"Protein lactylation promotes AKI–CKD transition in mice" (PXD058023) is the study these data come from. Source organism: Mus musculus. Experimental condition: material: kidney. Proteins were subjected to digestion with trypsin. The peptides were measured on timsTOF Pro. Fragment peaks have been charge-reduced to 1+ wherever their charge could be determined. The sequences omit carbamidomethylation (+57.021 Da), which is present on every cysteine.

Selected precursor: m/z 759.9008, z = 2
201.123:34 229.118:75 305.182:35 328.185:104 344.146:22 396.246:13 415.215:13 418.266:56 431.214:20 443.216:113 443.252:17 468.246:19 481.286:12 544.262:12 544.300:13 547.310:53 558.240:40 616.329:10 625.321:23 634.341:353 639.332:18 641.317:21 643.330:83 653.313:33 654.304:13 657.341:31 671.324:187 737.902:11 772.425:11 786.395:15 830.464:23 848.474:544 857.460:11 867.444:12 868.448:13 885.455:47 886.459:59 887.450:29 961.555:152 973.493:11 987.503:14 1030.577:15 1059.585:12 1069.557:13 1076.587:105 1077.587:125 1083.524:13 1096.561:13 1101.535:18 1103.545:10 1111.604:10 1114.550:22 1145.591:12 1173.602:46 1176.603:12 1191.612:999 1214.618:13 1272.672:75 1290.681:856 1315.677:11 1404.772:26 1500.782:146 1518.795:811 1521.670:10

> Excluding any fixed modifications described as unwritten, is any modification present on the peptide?
Yes, the peptide has hydroxyisobutyrylation on K7.

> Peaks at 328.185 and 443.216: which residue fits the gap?
The peaks are 115.031 apart, matching aspartate (D) with residue mass 115.027.

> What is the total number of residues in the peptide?
13 residues long.

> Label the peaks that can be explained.
305.18 = y3 +TGK, 418.27 = y4 +L, 547.31 = y5 +E, 634.34 = y6 +S, 848.47 = y7 +K(hib), 961.56 = y8 +L, 481.29 = y8++, 1076.59 = y9 +D, 1191.61 = y10 +D, 1290.68 = y11 +V, 229.12 = b2 +DL, 328.19 = b3 +V, 443.22 = b4 +D, 558.24 = b5 +D, 671.32 = b6 +L, 885.46 = b7 +K(hib), 1101.54 = b9 +SE, 1214.62 = b10 +L, 1315.68 = b11 +T, 616.33 = y6-H2O, 830.46 = y7-H2O, 1173.60 = y10-H2O, 1272.67 = y11-H2O, 653.31 = b6-H2O, 867.44 = b7-H2O, 1083.52 = b9-H2O, 201.12 = a2, 643.33 = a6, 857.46 = a7, 1518.80 = precursor, 344.15 = internal-DDL, 431.21 = internal-K(hib)SE, 443.25 = internal-DLK(hib), 544.30 = internal-LK(hib)SE, 868.45 = b7-H2O isotope, 1077.59 = y9 isotope

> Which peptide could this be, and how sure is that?
DLVDDLK(hib)SELTGK
Assignment confidence: fairly confident, 90%